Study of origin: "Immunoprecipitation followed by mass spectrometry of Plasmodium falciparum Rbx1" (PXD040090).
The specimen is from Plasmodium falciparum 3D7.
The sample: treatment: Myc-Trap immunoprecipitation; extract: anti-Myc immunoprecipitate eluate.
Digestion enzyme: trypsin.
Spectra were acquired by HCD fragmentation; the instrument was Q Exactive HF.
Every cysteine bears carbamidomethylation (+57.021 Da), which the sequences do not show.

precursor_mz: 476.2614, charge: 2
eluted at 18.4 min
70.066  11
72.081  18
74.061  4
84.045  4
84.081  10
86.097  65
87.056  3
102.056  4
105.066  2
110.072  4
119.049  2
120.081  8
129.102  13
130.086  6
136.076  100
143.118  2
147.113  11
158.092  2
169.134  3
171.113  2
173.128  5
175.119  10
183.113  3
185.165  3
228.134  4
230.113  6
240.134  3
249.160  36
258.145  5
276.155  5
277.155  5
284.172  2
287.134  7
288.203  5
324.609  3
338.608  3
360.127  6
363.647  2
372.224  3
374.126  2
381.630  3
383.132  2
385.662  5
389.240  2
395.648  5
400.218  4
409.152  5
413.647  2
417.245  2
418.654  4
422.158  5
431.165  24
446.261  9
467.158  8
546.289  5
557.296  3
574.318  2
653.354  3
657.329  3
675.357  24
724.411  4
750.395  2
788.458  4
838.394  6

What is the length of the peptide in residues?
8 residues.

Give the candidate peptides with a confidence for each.
* YLTQGLEK (confidence 0.99)

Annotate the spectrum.
74.061,imm T
84.045,imm E-H2O
84.081,imm K-NH3
86.097,imm L/I
102.056,imm E
129.102,y1-H2O
130.086,y1-NH3
136.076,imm Y
143.118,int GL-CO
147.113,y1
171.113,int GL
230.113,int TQ
249.160,a2
258.145,y2-H2O
276.155,y2
277.155,b2
287.134,int TQG
389.240,y3
400.218,int LTQG
446.261,y4
557.296,y5-NH3
574.318,y5
788.458,y7